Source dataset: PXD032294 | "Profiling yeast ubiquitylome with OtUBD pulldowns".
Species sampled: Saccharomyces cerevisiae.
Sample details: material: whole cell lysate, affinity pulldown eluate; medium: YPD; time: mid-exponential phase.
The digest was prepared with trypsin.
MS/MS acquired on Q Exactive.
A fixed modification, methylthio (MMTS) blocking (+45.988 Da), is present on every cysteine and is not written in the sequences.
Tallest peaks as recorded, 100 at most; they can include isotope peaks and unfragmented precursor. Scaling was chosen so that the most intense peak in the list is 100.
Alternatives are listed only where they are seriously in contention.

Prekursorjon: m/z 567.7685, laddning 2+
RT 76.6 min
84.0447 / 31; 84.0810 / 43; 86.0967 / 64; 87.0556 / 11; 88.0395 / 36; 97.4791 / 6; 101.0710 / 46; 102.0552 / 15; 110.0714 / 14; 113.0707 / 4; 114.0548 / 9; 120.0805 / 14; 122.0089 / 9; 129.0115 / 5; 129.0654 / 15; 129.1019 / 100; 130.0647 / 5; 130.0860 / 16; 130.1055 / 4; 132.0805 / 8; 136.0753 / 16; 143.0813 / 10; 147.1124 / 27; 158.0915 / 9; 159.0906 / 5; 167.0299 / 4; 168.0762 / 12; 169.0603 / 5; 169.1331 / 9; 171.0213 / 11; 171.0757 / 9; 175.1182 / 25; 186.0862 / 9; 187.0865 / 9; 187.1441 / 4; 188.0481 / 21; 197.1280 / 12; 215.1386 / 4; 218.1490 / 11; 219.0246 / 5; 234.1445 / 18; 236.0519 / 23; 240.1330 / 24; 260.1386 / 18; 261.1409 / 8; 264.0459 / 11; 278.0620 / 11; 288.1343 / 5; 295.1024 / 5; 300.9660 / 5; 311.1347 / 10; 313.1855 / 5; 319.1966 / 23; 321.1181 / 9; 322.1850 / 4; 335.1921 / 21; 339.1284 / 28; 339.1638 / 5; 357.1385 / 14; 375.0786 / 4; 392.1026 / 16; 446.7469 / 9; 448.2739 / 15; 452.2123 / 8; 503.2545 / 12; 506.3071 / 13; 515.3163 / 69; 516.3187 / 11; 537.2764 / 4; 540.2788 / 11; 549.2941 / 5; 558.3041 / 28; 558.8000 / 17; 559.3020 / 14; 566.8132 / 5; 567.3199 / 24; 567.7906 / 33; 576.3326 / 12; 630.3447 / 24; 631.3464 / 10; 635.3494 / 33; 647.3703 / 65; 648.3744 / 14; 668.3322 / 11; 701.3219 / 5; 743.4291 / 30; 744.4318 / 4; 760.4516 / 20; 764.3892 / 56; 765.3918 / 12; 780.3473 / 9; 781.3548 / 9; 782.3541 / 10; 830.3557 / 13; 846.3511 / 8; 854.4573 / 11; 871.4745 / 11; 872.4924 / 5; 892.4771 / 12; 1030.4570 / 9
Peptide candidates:
- NCQLDPVTAK, 99%
Calculated mass: 1133.5209 Da; Intensity explained: 39%; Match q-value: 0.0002
Ion assignments:
| m/z | ion |
|---|---|
| 147.11 | y1+ |
| 218.15 | y2+ |
| 319.20 | y3+ |
| 515.32 | y5+ |
| 630.34 | y6+ |
| 743.43 | y7+ |
| 871.47 | y8+ |
| 264.05 | b2+ |
| 392.10 | b3+ |
| 129.10 | y1-H2O+ |
| 130.09 | y1-NH3+ |
| 854.46 | y8-NH3+ |
| 375.08 | b3-NH3+ |
| 87.06 | a1+ |
| 236.05 | a2+ |
| 84.04 | imm. Q-NH3 |
| 84.08 | imm. K-NH3 |
| 86.10 | imm. L/I |
| 88.04 | imm. D |
| 101.07 | imm. Q |
| 130.11 | y1-H2O+ isotope |
| 516.32 | y5+ isotope |
| 631.35 | y6+ isotope |
| 744.43 | y7+ isotope |